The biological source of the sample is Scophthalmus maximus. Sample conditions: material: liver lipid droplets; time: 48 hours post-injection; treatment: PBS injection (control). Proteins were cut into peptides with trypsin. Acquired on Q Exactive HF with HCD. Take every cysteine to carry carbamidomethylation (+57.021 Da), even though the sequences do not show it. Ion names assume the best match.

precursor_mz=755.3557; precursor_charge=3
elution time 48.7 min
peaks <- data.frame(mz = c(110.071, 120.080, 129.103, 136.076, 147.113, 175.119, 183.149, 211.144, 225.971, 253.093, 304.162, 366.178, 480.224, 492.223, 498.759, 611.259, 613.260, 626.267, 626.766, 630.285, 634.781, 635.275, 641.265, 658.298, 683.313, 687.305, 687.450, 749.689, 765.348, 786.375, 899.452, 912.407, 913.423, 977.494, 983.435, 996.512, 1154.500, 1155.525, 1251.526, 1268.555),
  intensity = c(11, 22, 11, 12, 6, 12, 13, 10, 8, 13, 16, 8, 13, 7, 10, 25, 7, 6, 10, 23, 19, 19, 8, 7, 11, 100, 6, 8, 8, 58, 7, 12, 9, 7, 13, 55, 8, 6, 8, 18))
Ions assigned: 175.12 y1, 304.16 y2, 630.29 y5, 687.31 y6, 786.38 y7, 899.45 y8, 996.51 y9, 498.76 y9++, 253.09 b2, 366.18 b3, 480.22 b4, 611.26 b5, 765.35 b7, 912.41 b8, 983.44 b9, 492.22 b9++, 1154.50 b11, 1268.56 b12, 634.78 b12++, 683.31 b13++, 613.26 y5-NH3, 1251.53 b12-NH3, 626.27 b12-NH3++, 749.69 prec-NH3+++, 183.15 int. PL-CO, 211.14 int. PL, 110.07 imm H, 120.08 imm F
Interpretation: DHLNMPGFAGNNPLVGPNDER (confidence 99%)
PTMs: none
Calculated mass: 2263.0440 Da
Matched intensity: 83%
Bond coverage: 15 of 20
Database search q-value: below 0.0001
Precursor neutral mass: 2263.045 Da
Order not shown by the fragments: D1-H2, P6-G7, G10-N11, P17-D19